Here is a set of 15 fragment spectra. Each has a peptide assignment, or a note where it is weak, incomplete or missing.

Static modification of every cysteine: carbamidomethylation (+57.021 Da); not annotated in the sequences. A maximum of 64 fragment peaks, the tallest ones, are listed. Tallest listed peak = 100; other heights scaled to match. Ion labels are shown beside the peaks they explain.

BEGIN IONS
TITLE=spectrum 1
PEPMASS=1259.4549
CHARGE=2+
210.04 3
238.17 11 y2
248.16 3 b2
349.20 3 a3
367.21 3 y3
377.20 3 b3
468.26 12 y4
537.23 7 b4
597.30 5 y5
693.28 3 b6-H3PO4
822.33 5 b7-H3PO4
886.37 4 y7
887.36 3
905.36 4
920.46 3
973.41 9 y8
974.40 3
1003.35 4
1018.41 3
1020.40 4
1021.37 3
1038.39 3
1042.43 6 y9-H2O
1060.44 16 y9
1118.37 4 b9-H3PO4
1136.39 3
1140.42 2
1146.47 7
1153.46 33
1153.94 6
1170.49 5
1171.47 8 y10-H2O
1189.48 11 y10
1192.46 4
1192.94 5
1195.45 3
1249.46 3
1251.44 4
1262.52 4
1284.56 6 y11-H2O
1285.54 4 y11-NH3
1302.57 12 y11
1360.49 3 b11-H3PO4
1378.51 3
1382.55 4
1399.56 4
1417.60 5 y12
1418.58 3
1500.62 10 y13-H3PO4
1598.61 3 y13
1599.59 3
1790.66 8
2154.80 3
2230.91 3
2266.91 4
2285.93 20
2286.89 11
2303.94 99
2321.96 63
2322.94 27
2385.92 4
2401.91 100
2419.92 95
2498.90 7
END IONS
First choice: K(+4.03)DECS(+79.97)SET(+79.97)DLESSCEETESK(+4.03)
Conf.: 0.50
Could also be: K(+4.03)DECSS(+79.97)ET(+79.97)DLESSCEETESK(+4.03) (prob. 0.40); K(+4.03)DECS(+79.97)SETDLES(+79.97)SCEETESK(+4.03) (prob. 0.05)
The site of the modification is ambiguous.
Protein's organism: Homo sapiens

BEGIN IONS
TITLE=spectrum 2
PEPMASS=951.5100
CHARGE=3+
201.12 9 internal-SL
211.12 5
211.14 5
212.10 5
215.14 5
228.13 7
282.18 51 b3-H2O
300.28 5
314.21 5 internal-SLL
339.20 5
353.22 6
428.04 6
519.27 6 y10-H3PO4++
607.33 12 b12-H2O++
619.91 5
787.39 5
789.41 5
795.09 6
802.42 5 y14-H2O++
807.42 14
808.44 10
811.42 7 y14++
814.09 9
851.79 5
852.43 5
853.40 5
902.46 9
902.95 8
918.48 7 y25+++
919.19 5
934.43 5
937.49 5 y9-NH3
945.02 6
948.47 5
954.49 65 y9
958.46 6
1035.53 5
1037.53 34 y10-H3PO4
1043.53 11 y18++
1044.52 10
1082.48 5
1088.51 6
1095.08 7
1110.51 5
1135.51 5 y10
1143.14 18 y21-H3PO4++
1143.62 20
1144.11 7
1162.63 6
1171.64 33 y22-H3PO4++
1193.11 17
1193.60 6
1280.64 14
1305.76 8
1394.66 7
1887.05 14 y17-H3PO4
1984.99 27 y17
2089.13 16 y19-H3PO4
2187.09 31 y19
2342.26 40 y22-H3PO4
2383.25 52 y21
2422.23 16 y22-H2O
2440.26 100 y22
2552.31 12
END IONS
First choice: VSLLGPVTTPEHQLLK(+4.03)T(+79.97)PSSSSLSQR(+6.02)
Conf.: 0.90
Could also be: none found
Share of listed intensity explained: 66%
Protein's organism: Homo sapiens
Residues whose order the peaks leave open: S2-L4, P6-V7, P10-H12, Q13-K16, P18-R26

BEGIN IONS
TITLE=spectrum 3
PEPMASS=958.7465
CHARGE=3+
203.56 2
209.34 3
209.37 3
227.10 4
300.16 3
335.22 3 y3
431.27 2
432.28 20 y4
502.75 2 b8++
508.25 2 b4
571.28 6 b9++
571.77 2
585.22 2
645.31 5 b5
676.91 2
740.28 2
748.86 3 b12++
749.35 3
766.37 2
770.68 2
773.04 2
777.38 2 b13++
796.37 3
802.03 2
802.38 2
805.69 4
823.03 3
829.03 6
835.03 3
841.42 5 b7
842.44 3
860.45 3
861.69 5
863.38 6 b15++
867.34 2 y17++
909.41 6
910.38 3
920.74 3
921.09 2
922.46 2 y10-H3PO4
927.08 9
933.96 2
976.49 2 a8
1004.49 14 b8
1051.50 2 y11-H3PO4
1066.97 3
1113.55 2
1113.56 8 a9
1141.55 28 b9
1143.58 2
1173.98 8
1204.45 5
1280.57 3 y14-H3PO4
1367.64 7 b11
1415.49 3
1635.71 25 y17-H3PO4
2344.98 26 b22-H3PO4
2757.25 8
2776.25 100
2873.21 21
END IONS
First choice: TEDR(+6.02)HPVYHPEEGGDEGGSGYS(+79.97)PPSK(+4.03)
Conf.: 0.75
Could also be: TEDR(+6.02)HPVYHPEEGGDEGGS(+79.97)GYSPPSK(+4.03) (prob. 0.15)
The site of the modification is ambiguous.
Protein's organism: Homo sapiens

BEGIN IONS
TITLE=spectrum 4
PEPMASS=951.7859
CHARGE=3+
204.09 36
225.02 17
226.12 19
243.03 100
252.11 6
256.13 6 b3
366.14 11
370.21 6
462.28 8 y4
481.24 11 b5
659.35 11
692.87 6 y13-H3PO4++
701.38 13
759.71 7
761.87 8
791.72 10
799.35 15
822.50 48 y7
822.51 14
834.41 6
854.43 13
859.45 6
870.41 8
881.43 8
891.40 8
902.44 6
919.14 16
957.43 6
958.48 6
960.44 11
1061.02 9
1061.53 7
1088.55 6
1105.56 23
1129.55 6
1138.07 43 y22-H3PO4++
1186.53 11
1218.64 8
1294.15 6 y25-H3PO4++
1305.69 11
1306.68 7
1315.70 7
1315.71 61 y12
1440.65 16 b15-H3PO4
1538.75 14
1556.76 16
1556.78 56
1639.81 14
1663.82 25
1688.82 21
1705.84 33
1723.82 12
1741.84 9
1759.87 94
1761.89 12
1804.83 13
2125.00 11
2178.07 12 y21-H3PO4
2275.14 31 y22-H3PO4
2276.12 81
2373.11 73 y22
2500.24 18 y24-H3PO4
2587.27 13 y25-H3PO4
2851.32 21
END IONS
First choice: APSPQPGPGPICPDS(+79.97)PPSPDPTR(+6.02)PPSR(+6.02)
Conf.: 0.80
Could also be: APSPQPGPGPICPDSPPS(+79.97)PDPTR(+6.02)PPSR(+6.02) (prob. 0.05)
The site of the modification is ambiguous.
Protein's organism: Homo sapiens

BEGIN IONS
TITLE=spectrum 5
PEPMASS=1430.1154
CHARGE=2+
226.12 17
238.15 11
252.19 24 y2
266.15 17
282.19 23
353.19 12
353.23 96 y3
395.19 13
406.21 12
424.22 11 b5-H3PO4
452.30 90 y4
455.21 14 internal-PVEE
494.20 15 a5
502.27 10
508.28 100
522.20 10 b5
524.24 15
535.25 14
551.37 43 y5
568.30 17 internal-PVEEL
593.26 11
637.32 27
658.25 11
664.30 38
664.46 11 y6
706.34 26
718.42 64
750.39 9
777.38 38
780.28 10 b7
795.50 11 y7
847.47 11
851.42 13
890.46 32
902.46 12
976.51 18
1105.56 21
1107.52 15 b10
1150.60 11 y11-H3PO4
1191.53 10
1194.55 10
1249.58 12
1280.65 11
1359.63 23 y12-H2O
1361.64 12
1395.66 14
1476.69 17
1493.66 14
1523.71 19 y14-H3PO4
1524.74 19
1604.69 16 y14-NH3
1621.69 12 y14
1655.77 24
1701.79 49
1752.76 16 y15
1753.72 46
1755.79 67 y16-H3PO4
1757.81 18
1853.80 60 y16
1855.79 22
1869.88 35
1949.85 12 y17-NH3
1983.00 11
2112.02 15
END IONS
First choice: ASS(+79.97)PVEELLTMEDEGNS(+79.97)DMLVVTTK(+4.03)
Conf.: 0.75
Could also be: AS(+79.97)SPVEELLTMEDEGNS(+79.97)DMLVVTTK(+4.03) (prob. 0.20)
The site of the modification is ambiguous.
Protein's organism: Homo sapiens

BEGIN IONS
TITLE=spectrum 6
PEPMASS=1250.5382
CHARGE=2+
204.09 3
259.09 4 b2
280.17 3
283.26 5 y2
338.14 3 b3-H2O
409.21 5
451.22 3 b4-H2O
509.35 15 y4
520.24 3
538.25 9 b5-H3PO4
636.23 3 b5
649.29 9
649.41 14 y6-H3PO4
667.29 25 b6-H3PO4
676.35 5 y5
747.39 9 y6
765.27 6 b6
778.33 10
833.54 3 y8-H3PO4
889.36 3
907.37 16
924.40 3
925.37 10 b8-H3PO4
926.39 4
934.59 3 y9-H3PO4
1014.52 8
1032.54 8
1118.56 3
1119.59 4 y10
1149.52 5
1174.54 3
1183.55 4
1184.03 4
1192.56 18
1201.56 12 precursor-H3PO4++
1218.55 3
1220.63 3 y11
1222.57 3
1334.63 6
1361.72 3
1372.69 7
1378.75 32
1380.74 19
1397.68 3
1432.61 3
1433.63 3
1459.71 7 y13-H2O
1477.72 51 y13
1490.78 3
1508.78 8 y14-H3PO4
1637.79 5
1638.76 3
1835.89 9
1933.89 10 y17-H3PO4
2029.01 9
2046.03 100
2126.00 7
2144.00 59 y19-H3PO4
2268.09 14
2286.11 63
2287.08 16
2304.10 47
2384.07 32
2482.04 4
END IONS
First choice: EEPLS(+79.97)EEEPCTSTAIAS(+79.97)PEK(+4.03)K(+4.03)
Conf.: 0.99
Could also be: none found
Share of listed intensity explained: 35%
Protein's organism: Homo sapiens
Residues whose order the peaks leave open: P3-S5, P9-C10, S12-I15, P18-E19

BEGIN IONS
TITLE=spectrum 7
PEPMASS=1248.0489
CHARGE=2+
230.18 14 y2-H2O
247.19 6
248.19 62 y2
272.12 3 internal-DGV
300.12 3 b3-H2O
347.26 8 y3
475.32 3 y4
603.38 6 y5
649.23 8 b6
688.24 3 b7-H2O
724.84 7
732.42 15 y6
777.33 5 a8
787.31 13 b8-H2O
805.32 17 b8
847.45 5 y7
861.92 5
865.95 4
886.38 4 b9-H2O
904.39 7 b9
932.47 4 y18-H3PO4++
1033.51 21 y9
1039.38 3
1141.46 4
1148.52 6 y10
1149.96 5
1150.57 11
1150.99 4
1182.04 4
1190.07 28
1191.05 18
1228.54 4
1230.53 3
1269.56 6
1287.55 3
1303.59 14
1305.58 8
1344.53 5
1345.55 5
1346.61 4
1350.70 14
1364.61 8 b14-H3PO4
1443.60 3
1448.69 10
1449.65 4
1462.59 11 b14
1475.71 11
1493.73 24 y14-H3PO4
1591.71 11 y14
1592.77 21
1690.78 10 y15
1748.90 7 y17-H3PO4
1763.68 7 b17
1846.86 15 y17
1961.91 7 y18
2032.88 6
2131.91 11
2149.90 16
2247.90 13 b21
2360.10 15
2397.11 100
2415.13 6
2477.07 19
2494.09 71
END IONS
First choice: TSETDDGVVGK(+4.03)S(+79.97)SDGEDEQQVPK(+4.03)
Conf.: 0.70
Could also be: TSETDDGVVGK(+4.03)SS(+79.97)DGEDEQQVPK(+4.03) (prob. 0.30)
The site of the modification is ambiguous.
Protein's organism: Homo sapiens

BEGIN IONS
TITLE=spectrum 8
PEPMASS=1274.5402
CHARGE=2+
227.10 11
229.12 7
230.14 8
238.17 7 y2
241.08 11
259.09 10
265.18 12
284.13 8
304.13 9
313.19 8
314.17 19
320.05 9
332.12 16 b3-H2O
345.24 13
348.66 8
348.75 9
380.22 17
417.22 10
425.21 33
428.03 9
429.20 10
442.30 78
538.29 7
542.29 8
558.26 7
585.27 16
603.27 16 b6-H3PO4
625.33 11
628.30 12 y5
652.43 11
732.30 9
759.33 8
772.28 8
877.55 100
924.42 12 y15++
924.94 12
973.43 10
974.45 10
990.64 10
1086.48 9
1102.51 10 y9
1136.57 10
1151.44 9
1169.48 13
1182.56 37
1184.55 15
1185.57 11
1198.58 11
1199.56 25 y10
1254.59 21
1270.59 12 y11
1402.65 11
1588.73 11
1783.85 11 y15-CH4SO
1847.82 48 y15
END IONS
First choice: DSFIGT(+79.97)PYWMAPEVVM(+15.99)CETSK(+4.03)
Conf.: 0.50
Could also be: DS(+79.97)FIGTPYWMAPEVVM(+15.99)CETSK(+4.03) (prob. 0.40)
The site of the modification is ambiguous.
Protein's organism: Homo sapiens

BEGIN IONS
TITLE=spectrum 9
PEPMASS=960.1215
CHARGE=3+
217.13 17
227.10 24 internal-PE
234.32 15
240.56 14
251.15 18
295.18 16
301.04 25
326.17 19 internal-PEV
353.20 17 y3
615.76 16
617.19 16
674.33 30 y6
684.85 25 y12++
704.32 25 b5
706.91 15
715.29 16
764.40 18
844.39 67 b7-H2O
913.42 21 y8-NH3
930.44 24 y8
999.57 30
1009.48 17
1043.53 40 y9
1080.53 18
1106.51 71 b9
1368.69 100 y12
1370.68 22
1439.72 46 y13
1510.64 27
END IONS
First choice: R(+6.02)NT(+79.97)FVGTPFWM(+15.99)APEVIQQSAYDSK(+4.03)
Conf.: 0.75
Could also be: R(+6.02)NTFVGT(+79.97)PFWM(+15.99)APEVIQQSAYDSK(+4.03) (prob. 0.15)
The site of the modification is ambiguous.
Protein's organism: Homo sapiens

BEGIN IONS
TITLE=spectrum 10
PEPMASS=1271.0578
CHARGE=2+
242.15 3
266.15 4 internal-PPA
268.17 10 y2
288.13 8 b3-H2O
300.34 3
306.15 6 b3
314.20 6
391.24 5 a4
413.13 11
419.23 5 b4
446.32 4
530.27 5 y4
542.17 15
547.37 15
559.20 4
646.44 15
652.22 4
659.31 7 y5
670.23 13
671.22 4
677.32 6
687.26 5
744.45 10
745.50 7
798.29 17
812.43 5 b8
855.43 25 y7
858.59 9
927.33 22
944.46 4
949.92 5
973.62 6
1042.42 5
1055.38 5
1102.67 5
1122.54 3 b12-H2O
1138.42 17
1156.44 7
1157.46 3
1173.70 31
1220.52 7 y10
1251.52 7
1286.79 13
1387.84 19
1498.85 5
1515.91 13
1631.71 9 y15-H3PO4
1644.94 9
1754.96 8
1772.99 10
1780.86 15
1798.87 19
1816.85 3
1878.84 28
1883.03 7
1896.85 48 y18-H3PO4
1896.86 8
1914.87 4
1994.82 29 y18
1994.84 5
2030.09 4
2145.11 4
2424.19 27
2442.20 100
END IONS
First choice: FSALQPPAPSGST(+79.97)PST(+79.97)PVEFDSR(+6.02)
Conf.: 0.40
Could also be: FSALQPPAPS(+79.97)GSTPST(+79.97)PVEFDSR(+6.02) (prob. 0.15); FSALQPPAPSGS(+79.97)TPST(+79.97)PVEFDSR(+6.02) (prob. 0.15); FSALQPPAPSGST(+79.97)PS(+79.97)TPVEFDSR(+6.02) (prob. 0.05); anything else (prob. 0.25)
The site of the modification is ambiguous.

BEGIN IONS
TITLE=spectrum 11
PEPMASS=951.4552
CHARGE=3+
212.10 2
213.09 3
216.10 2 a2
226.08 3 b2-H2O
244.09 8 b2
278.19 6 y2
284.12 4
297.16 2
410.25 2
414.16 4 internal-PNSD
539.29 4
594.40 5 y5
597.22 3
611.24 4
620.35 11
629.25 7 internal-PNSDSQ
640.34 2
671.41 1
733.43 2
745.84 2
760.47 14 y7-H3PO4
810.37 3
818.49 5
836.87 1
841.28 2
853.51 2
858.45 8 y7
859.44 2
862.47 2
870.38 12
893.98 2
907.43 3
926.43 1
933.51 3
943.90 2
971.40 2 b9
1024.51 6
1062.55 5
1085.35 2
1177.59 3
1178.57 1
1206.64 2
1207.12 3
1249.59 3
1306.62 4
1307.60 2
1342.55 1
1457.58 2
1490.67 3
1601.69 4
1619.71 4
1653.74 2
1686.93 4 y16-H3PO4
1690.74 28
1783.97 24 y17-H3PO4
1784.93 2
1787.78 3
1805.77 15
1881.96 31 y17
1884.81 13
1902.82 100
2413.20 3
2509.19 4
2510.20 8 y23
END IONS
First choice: ENVPNSDSQPPPSCLTTAVPS(+79.97)PSK(+4.03)PR(+6.02)
Conf.: 0.90
Could also be: none found
Share of listed intensity explained: 30%
Protein's organism: Homo sapiens
Residues whose order the peaks leave open: E1-N2, P4-Q9, P10-V19, P20-S21, P22-K24, P25-R26

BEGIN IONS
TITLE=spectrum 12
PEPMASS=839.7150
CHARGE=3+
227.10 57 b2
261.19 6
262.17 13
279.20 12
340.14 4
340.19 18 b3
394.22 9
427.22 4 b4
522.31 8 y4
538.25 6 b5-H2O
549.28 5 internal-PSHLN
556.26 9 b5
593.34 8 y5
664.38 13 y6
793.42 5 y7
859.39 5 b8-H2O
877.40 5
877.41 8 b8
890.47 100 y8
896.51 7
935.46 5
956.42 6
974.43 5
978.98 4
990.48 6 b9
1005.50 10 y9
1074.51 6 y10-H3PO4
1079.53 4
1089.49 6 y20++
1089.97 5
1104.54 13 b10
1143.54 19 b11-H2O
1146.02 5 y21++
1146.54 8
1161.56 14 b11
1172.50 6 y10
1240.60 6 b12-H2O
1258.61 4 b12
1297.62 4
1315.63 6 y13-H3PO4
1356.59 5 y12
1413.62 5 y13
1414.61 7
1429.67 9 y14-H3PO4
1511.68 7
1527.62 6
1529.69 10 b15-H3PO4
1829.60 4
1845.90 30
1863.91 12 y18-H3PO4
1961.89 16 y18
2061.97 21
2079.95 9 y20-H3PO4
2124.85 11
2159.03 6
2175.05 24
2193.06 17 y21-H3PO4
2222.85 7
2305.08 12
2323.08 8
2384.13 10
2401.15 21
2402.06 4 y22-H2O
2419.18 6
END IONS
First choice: PELSEPSHLNGPSS(+79.97)DPEAAFLSR
Conf.: 0.95
Could also be: none found
Share of listed intensity explained: 61%
Protein's organism: Homo sapiens
Residues whose order the peaks leave open: P1-E2, P6-H8, F20-R23

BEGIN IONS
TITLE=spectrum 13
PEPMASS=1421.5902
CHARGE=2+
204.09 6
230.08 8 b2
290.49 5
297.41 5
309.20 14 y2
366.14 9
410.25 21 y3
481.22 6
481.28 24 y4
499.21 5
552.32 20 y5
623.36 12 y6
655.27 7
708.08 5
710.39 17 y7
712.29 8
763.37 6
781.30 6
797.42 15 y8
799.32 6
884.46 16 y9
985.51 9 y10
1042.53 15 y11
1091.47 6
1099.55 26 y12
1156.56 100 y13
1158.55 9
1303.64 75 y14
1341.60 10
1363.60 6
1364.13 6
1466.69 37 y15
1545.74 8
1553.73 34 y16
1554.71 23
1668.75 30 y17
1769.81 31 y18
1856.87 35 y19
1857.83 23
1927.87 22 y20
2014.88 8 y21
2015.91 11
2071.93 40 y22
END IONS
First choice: NDSSS(+79.97)SLGSASTDSYFGGGTSSSAAATQR(+6.02)
Conf.: 0.30
Could also be: NDSS(+79.97)SSLGSASTDSYFGGGTSSSAAATQR(+6.02) (prob. 0.30); NDS(+79.97)SSSLGSASTDSYFGGGTSSSAAATQR(+6.02) (prob. 0.25); NDSSSS(+79.97)LGSASTDSYFGGGTSSSAAATQR(+6.02) (prob. 0.15)
The site of the modification is ambiguous.
Protein's organism: Homo sapiens

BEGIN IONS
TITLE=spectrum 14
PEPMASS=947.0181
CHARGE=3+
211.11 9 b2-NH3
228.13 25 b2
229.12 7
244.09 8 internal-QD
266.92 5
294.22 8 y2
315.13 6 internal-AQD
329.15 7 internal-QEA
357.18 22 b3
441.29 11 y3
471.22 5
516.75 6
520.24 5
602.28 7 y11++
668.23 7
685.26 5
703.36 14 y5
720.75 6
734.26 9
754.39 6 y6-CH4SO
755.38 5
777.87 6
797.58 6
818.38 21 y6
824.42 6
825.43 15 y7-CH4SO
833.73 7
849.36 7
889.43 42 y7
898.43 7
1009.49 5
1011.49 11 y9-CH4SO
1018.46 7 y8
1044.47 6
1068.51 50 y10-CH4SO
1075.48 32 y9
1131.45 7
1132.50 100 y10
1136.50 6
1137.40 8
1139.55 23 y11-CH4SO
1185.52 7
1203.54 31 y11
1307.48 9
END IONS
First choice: VQEAQDS(+79.97)DSDS(+79.97)EGGAAGGEADM(+15.99)DFLR(+6.02)
Conf.: 0.35
Could also be: VQEAQDSDS(+79.97)DS(+79.97)EGGAAGGEADM(+15.99)DFLR(+6.02) (prob. 0.30); VQEAQDS(+79.97)DS(+79.97)DSEGGAAGGEADM(+15.99)DFLR(+6.02) (prob. 0.25)
The site of the modification is ambiguous.
Protein's organism: Homo sapiens

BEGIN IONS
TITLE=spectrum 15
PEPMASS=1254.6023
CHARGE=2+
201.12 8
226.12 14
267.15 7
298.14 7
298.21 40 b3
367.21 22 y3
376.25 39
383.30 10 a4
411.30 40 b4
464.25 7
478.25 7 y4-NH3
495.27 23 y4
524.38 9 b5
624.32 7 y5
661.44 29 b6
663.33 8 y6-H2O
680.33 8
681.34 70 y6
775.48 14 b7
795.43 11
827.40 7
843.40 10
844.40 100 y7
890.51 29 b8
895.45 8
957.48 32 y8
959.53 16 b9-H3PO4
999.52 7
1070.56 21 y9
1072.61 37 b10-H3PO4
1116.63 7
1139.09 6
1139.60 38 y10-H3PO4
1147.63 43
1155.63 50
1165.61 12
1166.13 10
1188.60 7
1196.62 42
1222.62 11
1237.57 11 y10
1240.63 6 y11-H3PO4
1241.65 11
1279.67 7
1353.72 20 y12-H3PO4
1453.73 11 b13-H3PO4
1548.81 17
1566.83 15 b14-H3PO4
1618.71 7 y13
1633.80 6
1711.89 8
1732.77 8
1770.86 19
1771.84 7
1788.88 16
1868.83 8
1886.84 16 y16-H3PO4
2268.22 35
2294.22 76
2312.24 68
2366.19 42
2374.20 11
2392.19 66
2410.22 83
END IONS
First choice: LALLIHNDS(+79.97)LTS(+79.97)LIYGEQSEK(+4.03)
Conf.: 0.95
Could also be: none found
Share of listed intensity explained: 44%
Protein's organism: Homo sapiens
Residues whose order the peaks leave open: L1-L3, S9-T11, S19-K21

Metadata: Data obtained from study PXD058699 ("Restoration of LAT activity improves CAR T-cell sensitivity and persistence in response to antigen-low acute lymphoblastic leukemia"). The sample derives from Homo sapiens. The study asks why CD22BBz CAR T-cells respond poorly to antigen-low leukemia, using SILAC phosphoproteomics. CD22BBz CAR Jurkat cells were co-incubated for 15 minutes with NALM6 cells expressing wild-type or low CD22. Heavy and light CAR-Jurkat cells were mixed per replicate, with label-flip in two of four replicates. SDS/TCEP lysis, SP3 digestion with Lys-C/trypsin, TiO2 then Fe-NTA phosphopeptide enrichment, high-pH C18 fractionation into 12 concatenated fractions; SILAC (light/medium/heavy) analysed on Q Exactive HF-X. Protease used: trypsin. Recorded on Q Exactive HF-X. Processing: isotope clusters collapsed and converted to charge 1; other peaks left as measured.